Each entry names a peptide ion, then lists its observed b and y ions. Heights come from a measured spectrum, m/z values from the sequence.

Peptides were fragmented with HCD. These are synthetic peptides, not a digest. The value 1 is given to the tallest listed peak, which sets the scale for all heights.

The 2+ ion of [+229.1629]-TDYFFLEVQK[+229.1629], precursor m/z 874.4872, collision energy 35
```
mz:331.218 int:0.18 (b1)
mz:376.276 int:0.47 (y1)
mz:446.245 int:1.00 (b2)
mz:504.334 int:0.41 (y2)
mz:603.403 int:0.36 (y3)
mz:609.308 int:0.33 (b3)
mz:732.445 int:0.24 (y4)
mz:756.377 int:0.33 (b4)
mz:845.529 int:0.21 (y5)
mz:903.445 int:0.31 (b5)
mz:992.598 int:0.15 (y6)
mz:1016.529 int:0.17 (b6)
mz:1139.666 int:0.10 (y7)
mz:1145.572 int:0.27 (b7)
mz:1244.640 int:0.11 (b8)
mz:1302.729 int:0.11 (y8)
mz:1372.699 int:0.04 (b9)
mz:1417.756 int:0.04 (y9)
```

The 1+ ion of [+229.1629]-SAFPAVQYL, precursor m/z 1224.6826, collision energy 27
```
mz:317.202 int:0.07 (b1)
mz:388.239 int:0.21 (b2)
mz:423.224 int:0.03 (y3)
mz:522.292 int:0.02 (y4)
mz:535.308 int:1.00 (b3)
mz:632.361 int:0.05 (b4)
mz:690.382 int:0.40 (y6)
mz:703.398 int:0.43 (b5)
mz:802.466 int:0.79 (b6)
mz:837.451 int:0.10 (y7)
mz:908.488 int:0.01 (y8)
mz:930.525 int:0.60 (b7)
mz:1093.588 int:0.35 (b8)
```

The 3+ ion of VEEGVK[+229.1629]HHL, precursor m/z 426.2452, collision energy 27
```
mz:229.118 int:0.40 (b2)
mz:269.161 int:0.37 (y2)
mz:382.242 int:0.08 (y4²⁺)
mz:406.220 int:0.05 (y3)
mz:436.258 int:0.04 (b6²⁺)
mz:460.287 int:0.29 (y6²⁺)
mz:524.809 int:1.00 (y7²⁺)
mz:589.330 int:0.94 (y8²⁺)
mz:763.478 int:0.04 (y4)
```

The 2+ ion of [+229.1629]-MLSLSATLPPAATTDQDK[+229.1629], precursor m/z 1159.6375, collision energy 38
```
mz:361.211 int:0.63 (b1)
mz:376.276 int:0.88 (y1)
mz:474.295 int:0.52 (b2)
mz:491.303 int:0.15 (y2)
mz:561.327 int:0.69 (b3)
mz:619.361 int:0.58 (y3)
mz:636.835 int:0.18 (y10²⁺)
mz:674.411 int:0.47 (b4)
mz:734.388 int:0.14 (y4)
mz:761.443 int:0.52 (b5)
mz:832.480 int:0.49 (b6)
mz:835.436 int:0.12 (y5)
mz:933.528 int:1.00 (b7)
mz:936.484 int:0.16 (y6)
mz:1007.521 int:0.13 (y7)
mz:1046.612 int:0.26 (b8)
mz:1078.558 int:0.11 (y8)
mz:1175.611 int:0.21 (y9)
mz:1272.663 int:0.89 (y10)
mz:1385.747 int:0.05 (y11)
mz:1486.795 int:0.05 (y12)
```

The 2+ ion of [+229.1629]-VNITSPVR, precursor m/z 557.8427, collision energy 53
```
mz:175.119 int:0.72 (y1)
mz:274.187 int:0.03 (y2)
mz:329.239 int:0.38 (b1)
mz:371.240 int:0.17 (y3)
mz:443.282 int:1.00 (b2)
mz:458.272 int:0.08 (y4)
mz:556.366 int:0.25 (b3)
mz:559.320 int:0.04 (y5)
mz:657.413 int:0.15 (b4)
mz:672.404 int:0.03 (y6)
mz:744.445 int:0.05 (b5)
mz:786.447 int:0.04 (y7)
```

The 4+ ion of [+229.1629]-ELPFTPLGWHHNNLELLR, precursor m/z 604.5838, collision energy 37
```
mz:175.119 int:0.11 (y1)
mz:288.203 int:0.03 (y2)
mz:359.213 int:0.22 (b1)
mz:401.287 int:0.08 (y3)
mz:472.297 int:1.00 (b2)
mz:504.783 int:0.11 (y8²⁺)
mz:530.330 int:0.07 (y4)
mz:533.623 int:0.05 (y13³⁺)
mz:569.350 int:0.10 (b3)
mz:573.312 int:0.17 (y9²⁺)
mz:643.414 int:0.04 (y5)
mz:666.352 int:0.03 (y10²⁺)
mz:694.863 int:0.22 (y11²⁺)
mz:716.418 int:0.42 (b4)
mz:751.405 int:0.13 (y12²⁺)
mz:757.457 int:0.06 (y6)
mz:799.931 int:0.29 (y13²⁺)
mz:817.466 int:0.11 (b5)
mz:850.455 int:0.03 (y14²⁺)
mz:871.500 int:0.15 (y7)
mz:1008.559 int:0.20 (y8)
mz:1145.617 int:0.06 (y9)
mz:1388.718 int:0.01 (y11)
```

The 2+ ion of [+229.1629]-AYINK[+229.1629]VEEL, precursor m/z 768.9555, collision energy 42
```
mz:132.102 int:0.06 (y1)
mz:301.207 int:0.72 (b1)
mz:464.271 int:1.00 (b2)
mz:524.831 int:0.27 (b5²⁺)
mz:574.366 int:0.19 (b6²⁺)
mz:577.355 int:0.38 (b3)
mz:638.887 int:0.31 (b7²⁺)
mz:691.398 int:0.34 (b4)
mz:703.408 int:0.09 (b8²⁺)
mz:846.513 int:0.16 (y5)
mz:960.556 int:0.22 (y6)
mz:1073.640 int:0.11 (y7)
```

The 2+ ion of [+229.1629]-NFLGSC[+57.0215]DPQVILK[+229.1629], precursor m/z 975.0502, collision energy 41
```
mz:344.213 int:1.00 (b1)
mz:376.276 int:0.63 (y1)
mz:489.360 int:0.50 (y2)
mz:491.282 int:0.77 (b2)
mz:602.444 int:0.29 (y3)
mz:604.366 int:0.43 (b3)
mz:661.387 int:0.25 (b4)
mz:701.512 int:0.11 (y4)
mz:748.419 int:0.15 (b5)
mz:829.571 int:0.02 (y5)
mz:908.450 int:0.09 (b6)
mz:926.624 int:0.31 (y6)
mz:1023.477 int:0.69 (b7)
mz:1120.529 int:0.02 (b8)
mz:1248.588 int:0.10 (b9)
mz:1345.735 int:0.01 (y10)
mz:1347.656 int:0.04 (b10)
```

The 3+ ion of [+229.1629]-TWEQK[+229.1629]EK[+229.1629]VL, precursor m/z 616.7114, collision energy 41
```
mz:132.102 int:0.02 (y1)
mz:231.170 int:0.39 (y2)
mz:331.218 int:1.00 (b1)
mz:517.297 int:0.38 (b2)
mz:537.868 int:0.15 (y5²⁺)
mz:566.332 int:0.17 (b5²⁺)
mz:588.428 int:0.62 (y3)
mz:601.897 int:0.28 (y6²⁺)
mz:630.853 int:0.40 (b6²⁺)
mz:646.340 int:0.77 (b3)
mz:666.419 int:0.22 (y7²⁺)
mz:717.471 int:0.46 (y4)
mz:759.458 int:0.39 (y8²⁺)
mz:774.398 int:0.43 (b4)
mz:809.482 int:0.06 (b7²⁺)
mz:1260.699 int:0.05 (b6)
```

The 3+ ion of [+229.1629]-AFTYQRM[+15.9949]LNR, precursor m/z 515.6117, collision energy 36
```
mz:175.119 int:0.70 (y1)
mz:289.162 int:0.17 (y2)
mz:301.207 int:0.25 (b1)
mz:402.246 int:0.22 (y3)
mz:448.276 int:0.52 (b2)
mz:498.777 int:0.28 (b6²⁺)
mz:549.323 int:1.00 (b3)
mz:572.295 int:0.05 (b7²⁺)
mz:622.814 int:0.02 (y9²⁺)
mz:628.837 int:0.05 (b8²⁺)
mz:685.858 int:0.08 (b9²⁺)
mz:712.387 int:0.36 (b4)
mz:840.445 int:0.12 (b5)
```

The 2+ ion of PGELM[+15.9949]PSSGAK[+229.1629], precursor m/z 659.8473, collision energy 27
```
mz:155.081 int:0.02 (b2)
mz:284.124 int:0.14 (b3)
mz:376.276 int:0.05 (y1)
mz:388.229 int:0.05 (y6²⁺)
mz:397.208 int:0.14 (b4)
mz:447.313 int:0.02 (y2)
mz:461.747 int:0.08 (y7²⁺)
mz:504.334 int:0.08 (y3)
mz:518.289 int:0.02 (y8²⁺)
mz:544.244 int:0.45 (b5)
mz:591.366 int:0.07 (y4)
mz:611.321 int:0.02 (y10²⁺)
mz:641.296 int:0.02 (b6)
mz:678.398 int:0.05 (y5)
mz:728.328 int:0.01 (b7)
mz:775.451 int:1.00 (y6)
mz:815.360 int:0.01 (b8)
mz:922.487 int:0.12 (y7)
mz:943.419 int:0.01 (b10)
mz:1035.571 int:0.02 (y8)
```

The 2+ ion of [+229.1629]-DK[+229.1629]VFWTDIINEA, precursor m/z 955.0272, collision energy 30
```
mz:333.140 int:0.04 (y3)
mz:345.197 int:0.04 (b1)
mz:446.225 int:0.01 (y4)
mz:618.363 int:0.04 (b6²⁺)
mz:675.877 int:1.00 (b7²⁺)
mz:702.455 int:0.02 (b2)
mz:732.419 int:0.66 (b8²⁺)
mz:788.961 int:0.33 (b9²⁺)
mz:801.523 int:0.03 (b3)
mz:845.982 int:0.24 (b10²⁺)
mz:910.503 int:0.18 (b11²⁺)
mz:948.592 int:0.04 (b4)
mz:1134.671 int:0.02 (b5)
mz:1235.719 int:0.01 (b6)
mz:1350.746 int:0.06 (b7)
mz:1463.830 int:0.04 (b8)
mz:1576.914 int:0.03 (b9)
```

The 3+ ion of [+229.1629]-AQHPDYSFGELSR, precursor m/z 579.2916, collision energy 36
```
mz:175.119 int:0.22 (y1)
mz:283.666 int:0.15 (b3²⁺)
mz:301.207 int:0.23 (b1)
mz:375.235 int:0.12 (y3)
mz:389.706 int:0.63 (b5²⁺)
mz:429.266 int:1.00 (b2)
mz:471.238 int:0.08 (b6²⁺)
mz:504.278 int:0.02 (y4)
mz:514.754 int:0.08 (b7²⁺)
mz:561.299 int:0.28 (y5)
mz:566.325 int:0.72 (b3)
mz:585.775 int:0.06 (y10²⁺)
mz:681.320 int:0.06 (b10²⁺)
mz:708.367 int:0.34 (y6)
mz:795.400 int:0.50 (y7)
mz:941.468 int:0.02 (b6)
mz:958.463 int:0.51 (y8)
mz:1073.490 int:0.34 (y9)
mz:1170.543 int:0.22 (y10)
```